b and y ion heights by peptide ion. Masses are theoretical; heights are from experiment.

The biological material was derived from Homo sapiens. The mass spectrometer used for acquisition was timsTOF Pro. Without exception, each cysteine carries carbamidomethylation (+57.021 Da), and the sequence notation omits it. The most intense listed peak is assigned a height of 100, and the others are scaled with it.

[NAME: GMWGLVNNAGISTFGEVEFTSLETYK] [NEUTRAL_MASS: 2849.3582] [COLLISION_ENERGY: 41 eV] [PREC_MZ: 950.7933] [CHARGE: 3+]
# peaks
- [411.224, 85] [y3]
- [432.170, 38] [b4]
- [545.254, 41] [b5]
- [644.323, 63] [b6]
- [653.350, 47] [y5]
- [740.383, 100] [y6]
- [758.365, 52] [b7]
- [825.898, 72] [y14²⁺]
- [841.430, 39] [y7]
- [869.415, 23] [y15²⁺]
- [943.445, 67] [b9]
- [988.499, 25] [y8]
- [1000.467, 27] [b10]
- [1117.541, 16] [y9]
- [1200.583, 33] [b12]
- [1345.652, 37] [y11]
- [1549.742, 30] [y13]

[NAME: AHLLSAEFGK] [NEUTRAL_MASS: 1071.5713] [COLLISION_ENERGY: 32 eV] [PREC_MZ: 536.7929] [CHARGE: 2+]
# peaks
- [322.187, 21] [b3]
- [351.203, 72] [y3]
- [435.271, 62] [b4]
- [480.245, 70] [y4]
- [551.282, 29] [y5]
- [593.341, 27] [b6]
- [638.314, 43] [y6]
- [722.383, 24] [b7]
- [751.398, 100] [y7]
- [864.483, 75] [y8]
- [869.452, 62] [b8]
- [1001.541, 47] [y9]

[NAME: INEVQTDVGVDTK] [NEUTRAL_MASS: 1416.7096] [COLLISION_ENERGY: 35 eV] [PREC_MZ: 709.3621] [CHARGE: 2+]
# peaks
- [228.134, 35] [b2]
- [248.160, 28] [y2]
- [357.177, 31] [b3]
- [363.187, 35] [y3]
- [456.245, 21] [b4]
- [462.256, 20] [y4]
- [519.277, 29] [y5]
- [584.304, 31] [b5]
- [618.346, 7] [y6]
- [733.373, 19] [y7]
- [800.378, 38] [b7]
- [834.420, 100] [y8]
- [899.447, 21] [b8]
- [956.468, 29] [b9]
- [962.479, 55] [y9]
- [1061.547, 49] [y10]
- [1170.564, 25] [b11]
- [1190.590, 24] [y11]
- [1271.611, 21] [b12]
- [1304.633, 21] [y12]

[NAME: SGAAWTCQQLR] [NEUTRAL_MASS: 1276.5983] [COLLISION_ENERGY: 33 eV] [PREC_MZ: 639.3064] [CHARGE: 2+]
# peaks
- [416.262, 84] [y3]
- [473.214, 25] [b5]
- [544.320, 17] [y4]
- [704.351, 100] [y5]
- [805.398, 62] [y6]
- [991.478, 39] [y7]
- [1062.515, 96] [y8]
- [1190.573, 47] [y10]

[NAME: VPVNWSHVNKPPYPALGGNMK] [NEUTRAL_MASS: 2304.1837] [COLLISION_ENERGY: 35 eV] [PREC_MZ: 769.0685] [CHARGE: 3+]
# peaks
- [278.153, 50] [y2]
- [392.196, 58] [y3]
- [410.240, 37] [b4]
- [449.218, 36] [y4]
- [506.239, 57] [y5]
- [572.795, 100] [y11²⁺]
- [581.312, 63] [b10²⁺]
- [596.319, 27] [b5]
- [629.838, 64] [b11²⁺]
- [636.842, 54] [y12²⁺]
- [690.360, 50] [y7]
- [743.398, 56] [y14²⁺]
- [759.896, 79] [b13²⁺]
- [787.413, 56] [y8]
- [811.927, 63] [y15²⁺]
- [855.443, 60] [y16²⁺]
- [919.478, 36] [b8]
- [1005.504, 59] [y18²⁺]
- [1033.521, 15] [b9]
- [1047.529, 32] [y10]
- [1055.039, 41] [y19²⁺]
- [1103.565, 52] [y20²⁺]
- [1144.582, 55] [y11]
- [1161.616, 59] [b10]

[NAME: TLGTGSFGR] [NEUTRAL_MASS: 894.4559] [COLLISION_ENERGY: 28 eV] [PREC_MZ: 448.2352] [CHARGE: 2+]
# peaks
- [232.140, 15] [y2]
- [379.209, 14] [y3]
- [523.262, 17] [y5]
- [624.310, 12] [y6]
- [664.330, 12] [b7]
- [681.331, 100] [y7]
- [794.416, 14] [y8]

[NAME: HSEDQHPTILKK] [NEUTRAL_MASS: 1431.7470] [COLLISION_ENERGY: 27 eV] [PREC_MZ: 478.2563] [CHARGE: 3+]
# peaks
- [275.208, 29] [y2]
- [367.646, 30] [b6²⁺]
- [388.292, 31] [y3]
- [501.376, 100] [y4]
- [932.386, 33] [b8]
- [1045.470, 28] [b9]

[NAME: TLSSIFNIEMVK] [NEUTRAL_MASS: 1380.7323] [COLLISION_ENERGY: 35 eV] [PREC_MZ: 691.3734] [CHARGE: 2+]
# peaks
- [377.222, 49] [y3]
- [389.203, 29] [b4]
- [506.264, 51] [y4]
- [619.348, 100] [y5]
- [733.391, 41] [y6]
- [876.483, 22] [b8]
- [880.460, 48] [y7]
- [993.544, 32] [y8]
- [1005.525, 66] [b9]
- [1080.576, 37] [y9]
- [1167.608, 95] [y10]

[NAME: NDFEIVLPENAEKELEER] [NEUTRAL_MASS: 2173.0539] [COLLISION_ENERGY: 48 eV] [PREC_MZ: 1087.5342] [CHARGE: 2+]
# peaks
- [377.146, 78] [b3]
- [506.188, 100] [b4]
- [546.288, 52] [y4]
- [619.272, 61] [b5]
- [718.341, 16] [b6]
- [803.426, 39] [y6]
- [831.425, 33] [b7]
- [1343.644, 57] [y11]
- [1555.796, 34] [y13]

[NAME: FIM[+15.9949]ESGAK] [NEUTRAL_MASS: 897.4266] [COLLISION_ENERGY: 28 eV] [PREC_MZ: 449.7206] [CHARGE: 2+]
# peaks
- [261.160, 43] [b2]
- [362.203, 39] [y4]
- [491.246, 51] [y5]
- [638.281, 100] [y6]
- [751.365, 49] [y7]

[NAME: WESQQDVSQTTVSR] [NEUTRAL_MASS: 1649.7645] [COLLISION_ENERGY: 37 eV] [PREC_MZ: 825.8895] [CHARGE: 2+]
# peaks
- [316.129, 73] [b2]
- [361.219, 57] [y3]
- [462.267, 100] [y4]
- [531.220, 31] [b4]
- [563.315, 39] [y5]
- [691.373, 53] [y6]
- [778.405, 60] [y7]
- [873.374, 64] [b7]
- [992.501, 70] [y9]
- [1120.559, 64] [y10]
- [1248.618, 35] [y11]
- [1335.650, 40] [y12]